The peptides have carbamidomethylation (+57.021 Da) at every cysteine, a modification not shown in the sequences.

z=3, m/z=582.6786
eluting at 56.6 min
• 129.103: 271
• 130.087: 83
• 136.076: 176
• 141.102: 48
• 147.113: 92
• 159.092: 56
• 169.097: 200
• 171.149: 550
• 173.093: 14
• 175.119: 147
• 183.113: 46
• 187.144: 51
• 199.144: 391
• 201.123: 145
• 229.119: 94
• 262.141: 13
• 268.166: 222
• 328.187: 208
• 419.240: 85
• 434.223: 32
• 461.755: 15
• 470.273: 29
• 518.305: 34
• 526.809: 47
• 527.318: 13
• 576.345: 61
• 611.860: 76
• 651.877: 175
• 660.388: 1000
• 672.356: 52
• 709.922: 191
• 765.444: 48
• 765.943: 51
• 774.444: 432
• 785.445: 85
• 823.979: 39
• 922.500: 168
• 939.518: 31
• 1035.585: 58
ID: VVEVPAVIHLNRPFR (confidence 99%)
Modifications: none | Calculated monoisotopic mass: 1745.0101 Da | Intensity explained: 83% | Bonds covered: 9 of 14 | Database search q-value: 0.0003 | Measured neutral mass: 1745.014 Da | Residues whose order the peaks leave open: I8-R12, P13-F14
Fragment assignments:
• 129.103: 271 "?"
• 130.087: 83 "?"
• 136.076: 176 "?"
• 141.102: 48 "int PA-CO"
• 147.113: 92 "?"
• 159.092: 56 "?"
• 169.097: 200 "int PA"
• 171.149: 550 "a2"
• 173.093: 14 "?"
• 175.119: 147 "y1"
• 183.113: 46 "?"
• 187.144: 51 "?"
• 199.144: 391 "b2"
• 201.123: 145 "int VE-CO"
• 229.119: 94 "int VE"
• 262.141: 13 "?"
• 268.166: 222 "int VPA"
• 328.187: 208 "b3"
• 419.240: 85 "y3"
• 434.223: 32 "?"
• 461.755: 15 "y7-NH3 2+"
• 470.273: 29 "?"
• 518.305: 34 "?"
• 526.809: 47 "y8 2+"
• 527.318: 13 "?"
• 576.345: 61 "y9 2+"
• 611.860: 76 "y10 2+"
• 651.877: 175 "y11-NH3 2+"
• 660.388: 1000 "y11 2+"
• 672.356: 52 "y5-NH3"
• 709.922: 191 "y12 2+"
• 765.444: 48 "y13-H2O 2+"
• 765.943: 51 "y13-H2O 2+ isotope"
• 774.444: 432 "y13 2+"
• 785.445: 85 "y6-NH3"
• 823.979: 39 "y14 2+"
• 922.500: 168 "y7-NH3"
• 939.518: 31 "?"
• 1035.585: 58 "y8-NH3"

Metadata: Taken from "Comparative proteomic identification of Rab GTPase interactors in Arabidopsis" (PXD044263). This one is from Arabidopsis thaliana. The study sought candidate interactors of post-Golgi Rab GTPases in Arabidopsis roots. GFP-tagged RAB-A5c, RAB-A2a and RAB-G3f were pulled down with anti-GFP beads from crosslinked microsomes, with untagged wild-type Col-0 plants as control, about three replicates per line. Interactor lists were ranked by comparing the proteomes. Experimental condition: strain: Col-0; material: roots; treatment: naphthyl acetic acid; dose: 5 µM; time: 3 days after treatment (17 days growth); medium: 0.3x Murashige and Skoog, 1% sucrose, liquid; extract: anti-GFP co-immunoprecipitation of crosslinked microsomes. Enzymatic digestion was performed using trypsin. Instrument of acquisition: Q Exactive.